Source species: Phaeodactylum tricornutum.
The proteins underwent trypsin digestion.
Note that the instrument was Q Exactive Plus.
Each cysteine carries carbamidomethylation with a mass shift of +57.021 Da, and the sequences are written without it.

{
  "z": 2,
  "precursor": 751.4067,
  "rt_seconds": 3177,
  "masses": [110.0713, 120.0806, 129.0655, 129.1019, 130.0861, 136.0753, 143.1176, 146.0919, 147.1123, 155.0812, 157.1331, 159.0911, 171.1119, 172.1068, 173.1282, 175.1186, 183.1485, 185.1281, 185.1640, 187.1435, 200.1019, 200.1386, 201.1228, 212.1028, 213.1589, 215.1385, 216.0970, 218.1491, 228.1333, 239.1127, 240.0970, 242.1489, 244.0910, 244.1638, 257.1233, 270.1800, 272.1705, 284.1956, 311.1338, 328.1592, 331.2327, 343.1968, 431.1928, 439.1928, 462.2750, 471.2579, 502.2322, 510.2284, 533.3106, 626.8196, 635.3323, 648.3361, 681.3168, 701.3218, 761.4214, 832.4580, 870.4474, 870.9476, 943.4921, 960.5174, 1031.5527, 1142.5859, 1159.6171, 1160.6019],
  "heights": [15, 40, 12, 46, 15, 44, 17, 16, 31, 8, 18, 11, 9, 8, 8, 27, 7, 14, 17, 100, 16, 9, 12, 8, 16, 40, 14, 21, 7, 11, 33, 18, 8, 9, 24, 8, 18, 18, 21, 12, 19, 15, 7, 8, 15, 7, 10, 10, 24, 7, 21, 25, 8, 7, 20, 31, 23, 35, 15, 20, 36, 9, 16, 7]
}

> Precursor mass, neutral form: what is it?
Mass (neutral) 1500.799 Da, computed as (m/z − 1.00728) × 2.

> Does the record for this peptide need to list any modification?
No reportable modification.

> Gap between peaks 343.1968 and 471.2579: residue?
The interval measures 128.0611 and matches glutamine (Q), residue mass 128.0586.

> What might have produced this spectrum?
1. TLQQAQALDAMLAK (99%)

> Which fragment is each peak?
y_1-H2O = 129.1019, y_1-NH3 = 130.0861, y_1 = 147.1123, int. AL-CO = 157.1331, int. QA-CO = 172.1068, int. AL = 185.1281, a_2 = 187.1435, int. QA = 200.1019, y_2-H2O = 200.1386, y_2-NH3 = 201.1228, b_2 = 215.1385, y_2 = 218.1491, int. LQ = 242.1489, int. QQ = 257.1233, int. QQA = 328.1592, y_3 = 331.2327, b_3 = 343.1968, int. LDAM = 431.1928, y_4 = 462.2750, b_4 = 471.2579, y_5 = 533.3106, y_12-H2O^2+ = 635.3323, y_6 = 648.3361, y_7 = 761.4214, y_8 = 832.4580, y_9-NH3 = 943.4921, y_9 = 960.5174, y_10 = 1031.5527, y_11-NH3 = 1142.5859, y_11 = 1159.6171

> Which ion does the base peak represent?
mz=187.1435; ion=a_2; description=the first 2 residues (TL), charge 1+, minus CO